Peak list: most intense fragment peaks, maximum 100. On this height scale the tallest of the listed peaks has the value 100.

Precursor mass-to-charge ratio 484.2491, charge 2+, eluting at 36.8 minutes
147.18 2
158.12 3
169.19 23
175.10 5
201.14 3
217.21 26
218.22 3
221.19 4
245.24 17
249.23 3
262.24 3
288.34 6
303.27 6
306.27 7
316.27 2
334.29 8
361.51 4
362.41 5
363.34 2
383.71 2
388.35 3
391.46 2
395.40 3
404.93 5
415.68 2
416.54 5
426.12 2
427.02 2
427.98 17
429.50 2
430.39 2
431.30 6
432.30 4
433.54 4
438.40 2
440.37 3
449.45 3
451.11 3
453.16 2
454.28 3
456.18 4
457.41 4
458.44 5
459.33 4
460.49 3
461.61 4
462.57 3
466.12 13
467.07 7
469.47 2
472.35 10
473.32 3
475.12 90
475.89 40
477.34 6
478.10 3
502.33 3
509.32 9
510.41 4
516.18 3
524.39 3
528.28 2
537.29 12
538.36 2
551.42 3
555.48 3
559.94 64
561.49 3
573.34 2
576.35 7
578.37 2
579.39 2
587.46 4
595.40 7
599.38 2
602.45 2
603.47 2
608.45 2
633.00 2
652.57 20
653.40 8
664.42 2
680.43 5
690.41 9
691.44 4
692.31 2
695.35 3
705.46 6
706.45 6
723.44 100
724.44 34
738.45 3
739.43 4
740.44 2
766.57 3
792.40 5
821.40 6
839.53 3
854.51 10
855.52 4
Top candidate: LMADFKDK, probability 99%
Monoisotopic mass: 966.4845 Da; Error: -0.8 ppm; Share of listed intensity explained: 47%; Bonds covered: 7 of 7; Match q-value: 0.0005; Stretches of unproven order: none
Ions assigned:
y1 147.18
a2 217.21
b2 245.24
y2 262.24
a3 288.34
b3 316.27
y7^2 427.98
b4 431.30
prec-18^2 475.12
y4 537.29
y4 isotope 538.36
b5 578.37
y5 652.57
y5 isotope 653.40
y6-18 705.46
y6 723.44
y6 isotope 724.44
b7 821.40
y7 854.51
y7 isotope 855.52

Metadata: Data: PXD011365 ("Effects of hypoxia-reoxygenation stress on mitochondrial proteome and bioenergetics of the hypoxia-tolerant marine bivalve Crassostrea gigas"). Sampled organism(s): Magallana gigas. The sample: material: gill mitochondria; extract: phosphoprotein-enriched mitochondrial proteins. For digestion, trypsin was used. Precursors were fragmented using CID. Fragment masses are of low resolution, good to about 0.5 m/z.